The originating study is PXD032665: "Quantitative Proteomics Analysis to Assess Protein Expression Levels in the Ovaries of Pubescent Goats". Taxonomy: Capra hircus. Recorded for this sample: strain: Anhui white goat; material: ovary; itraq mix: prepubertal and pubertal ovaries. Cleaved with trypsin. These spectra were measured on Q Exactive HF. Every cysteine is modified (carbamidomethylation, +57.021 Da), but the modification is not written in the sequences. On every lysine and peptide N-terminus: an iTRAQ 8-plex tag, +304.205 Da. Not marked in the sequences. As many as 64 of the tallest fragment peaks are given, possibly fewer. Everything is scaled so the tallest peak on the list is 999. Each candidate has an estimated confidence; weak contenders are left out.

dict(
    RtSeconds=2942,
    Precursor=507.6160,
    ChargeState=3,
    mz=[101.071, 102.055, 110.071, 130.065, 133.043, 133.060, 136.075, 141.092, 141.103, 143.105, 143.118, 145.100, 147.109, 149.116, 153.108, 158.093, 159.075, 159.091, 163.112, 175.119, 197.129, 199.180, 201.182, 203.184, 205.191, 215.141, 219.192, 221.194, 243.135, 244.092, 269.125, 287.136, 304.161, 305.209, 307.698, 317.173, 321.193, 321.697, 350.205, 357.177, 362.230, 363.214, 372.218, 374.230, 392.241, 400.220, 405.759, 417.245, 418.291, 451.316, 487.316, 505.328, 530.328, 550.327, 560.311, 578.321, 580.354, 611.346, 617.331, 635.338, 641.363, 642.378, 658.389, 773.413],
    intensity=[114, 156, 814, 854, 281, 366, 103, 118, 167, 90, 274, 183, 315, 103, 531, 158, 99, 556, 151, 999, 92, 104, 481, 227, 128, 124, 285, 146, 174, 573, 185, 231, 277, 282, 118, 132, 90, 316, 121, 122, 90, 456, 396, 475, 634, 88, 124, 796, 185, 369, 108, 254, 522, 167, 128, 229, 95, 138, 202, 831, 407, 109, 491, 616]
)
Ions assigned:
y_1 +R 175.119
y_2 +E 304.161
y_3 +I 417.245
y_4 +I 530.328
y_5 +Q 658.389
y_6 +D 773.413
b_1 +S 392.241
b_2 +W 578.321
b_3 +G 635.338
y_1-NH3 158.093
y_2-NH3 287.136
y_3-NH3 400.220
y_5-NH3 641.363
b_2-H2O 560.311
b_3-H2O 617.331
a_2 550.327
IDQ internal 357.177
imm. Q 101.071
imm. E 102.055
imm. W 159.091
Sequences that fit: {"SWGIDQIIER": "very strong"}
PTMs: only the fixed ones; Calculated monoisotopic mass: 1519.8301 Da; Error: -2.6 ppm; Matched intensity: 42%; Bonds covered: 9 of 9; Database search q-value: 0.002; Order not fixed by the main ion series: none